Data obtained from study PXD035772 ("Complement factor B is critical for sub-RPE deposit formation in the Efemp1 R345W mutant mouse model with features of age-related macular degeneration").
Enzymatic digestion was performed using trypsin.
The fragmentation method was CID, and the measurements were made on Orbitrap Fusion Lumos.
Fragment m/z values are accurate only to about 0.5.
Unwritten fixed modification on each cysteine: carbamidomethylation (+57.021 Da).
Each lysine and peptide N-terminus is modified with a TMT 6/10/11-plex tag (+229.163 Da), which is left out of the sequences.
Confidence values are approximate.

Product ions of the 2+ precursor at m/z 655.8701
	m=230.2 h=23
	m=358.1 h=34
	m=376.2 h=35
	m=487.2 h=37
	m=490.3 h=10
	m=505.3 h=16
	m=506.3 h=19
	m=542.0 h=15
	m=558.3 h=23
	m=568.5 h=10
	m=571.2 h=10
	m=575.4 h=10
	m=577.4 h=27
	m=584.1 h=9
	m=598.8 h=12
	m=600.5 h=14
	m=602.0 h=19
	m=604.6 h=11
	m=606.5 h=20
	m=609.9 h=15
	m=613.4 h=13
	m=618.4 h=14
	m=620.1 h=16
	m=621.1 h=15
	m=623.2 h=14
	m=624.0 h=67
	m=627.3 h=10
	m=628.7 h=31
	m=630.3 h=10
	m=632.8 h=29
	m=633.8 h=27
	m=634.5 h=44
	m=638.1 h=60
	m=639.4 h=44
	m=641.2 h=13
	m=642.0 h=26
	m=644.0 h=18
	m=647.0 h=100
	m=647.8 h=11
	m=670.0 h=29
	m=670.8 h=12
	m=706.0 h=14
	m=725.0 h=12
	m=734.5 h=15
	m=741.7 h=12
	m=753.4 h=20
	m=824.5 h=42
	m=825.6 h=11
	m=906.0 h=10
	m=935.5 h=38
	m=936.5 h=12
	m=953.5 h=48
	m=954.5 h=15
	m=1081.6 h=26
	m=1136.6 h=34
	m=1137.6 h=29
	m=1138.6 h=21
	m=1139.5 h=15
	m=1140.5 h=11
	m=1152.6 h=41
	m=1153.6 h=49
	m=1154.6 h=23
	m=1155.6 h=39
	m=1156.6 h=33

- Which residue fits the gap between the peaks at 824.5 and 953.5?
  Difference 129.0, in line with glutamate (E) (residue mass 129.0).

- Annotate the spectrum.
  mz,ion
376.2,y(1)+
505.3,y(2)+
753.4,y(4)+
824.5,y(5)+
953.5,y(6)+
358.1,b(1)+
487.2,b(2)+
558.3,b(3)+
935.5,b(6)+
647.0,prec-H2O++
825.6,y(5)+ M+1
954.5,y(6)+ M+1

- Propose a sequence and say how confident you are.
  #1 QEATFEK: 90%

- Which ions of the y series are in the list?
  y1, y2, y4, y5 and y6.